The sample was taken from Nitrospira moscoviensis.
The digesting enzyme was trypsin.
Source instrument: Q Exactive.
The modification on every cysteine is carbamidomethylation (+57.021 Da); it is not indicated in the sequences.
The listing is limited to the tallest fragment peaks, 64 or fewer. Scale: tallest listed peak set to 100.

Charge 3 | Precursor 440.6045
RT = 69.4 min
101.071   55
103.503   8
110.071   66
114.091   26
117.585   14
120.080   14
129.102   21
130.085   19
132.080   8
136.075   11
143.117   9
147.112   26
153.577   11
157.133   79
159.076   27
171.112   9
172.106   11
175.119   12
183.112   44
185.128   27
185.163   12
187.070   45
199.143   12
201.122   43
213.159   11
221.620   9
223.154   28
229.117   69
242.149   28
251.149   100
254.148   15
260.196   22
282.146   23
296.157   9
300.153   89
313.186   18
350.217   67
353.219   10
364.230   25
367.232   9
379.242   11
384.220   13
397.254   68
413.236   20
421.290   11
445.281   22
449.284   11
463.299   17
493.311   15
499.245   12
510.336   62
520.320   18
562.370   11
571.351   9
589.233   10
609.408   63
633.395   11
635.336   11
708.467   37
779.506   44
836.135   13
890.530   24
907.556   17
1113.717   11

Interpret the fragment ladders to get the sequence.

Precursor neutral mass is 1318.792 Da (m/z 440.6045, charge state 3+).

From a start of water plus a proton (19.018), the y ions read from the C-terminal end:
y1 147.112: +128.094 = K
y2 260.196: +113.084 = L/I
y3 397.254: +137.058 = H
y4 510.336: +113.082 = L/I
y5 609.408: +99.072 = V
y6 708.467: +99.059 = V
y7 779.506: +71.039 = A
y8 907.556: +128.050 = Q
Taking the last y ion from MH+ leaves 412.24 = a gap that this step does not resolve

Take a proton (1.007) as the start and read the b series from the N-terminus:
b2 229.117: +228.110 = possibly D + L/I, or E + V, or M + P (order not shown)
b3 300.153: +71.036 = A
b4 413.236: +113.083 = L/I

Putting the steps together: (228.110 Da)ALQAVVLHLK. This is not a full sequence. Mass does not tell L from I, so L stands for either.

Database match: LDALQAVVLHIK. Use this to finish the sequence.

228.110: LD, 228.111 by calculation
Whole peptide: calculated 1318.797 Da, measured 1318.792.

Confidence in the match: 0.99
Interpreted peaks: imm. Q 101.07, imm. H 110.07, y1-H2O 129.10, y1-NH3 130.09, int. AV-CO 143.12, y1 147.11, int. AL-CO 157.13, int. DA-CO 159.08, int. AV 171.11, int. AL 185.13, int. VL-CO 185.16, int. DA 187.07, int. VV 199.14, a2 201.12, int. VL 213.16, int. LH-CO 223.15, b2 229.12, int. LQ 242.15, int. LH 251.15, y2 260.20, b3-H2O 282.15, b3 300.15, int. ALQ 313.19, int. VLH 350.22, int. LHI 364.23, y3-H2O 379.24, int. ALQA 384.22, y3 397.25, b4 413.24, int. VVLH 449.28, int. VLHI 463.30, y4-NH3 493.31, y4 510.34, y5 609.41, y6 708.47, y7 779.51, y8-NH3 890.53, y8 907.56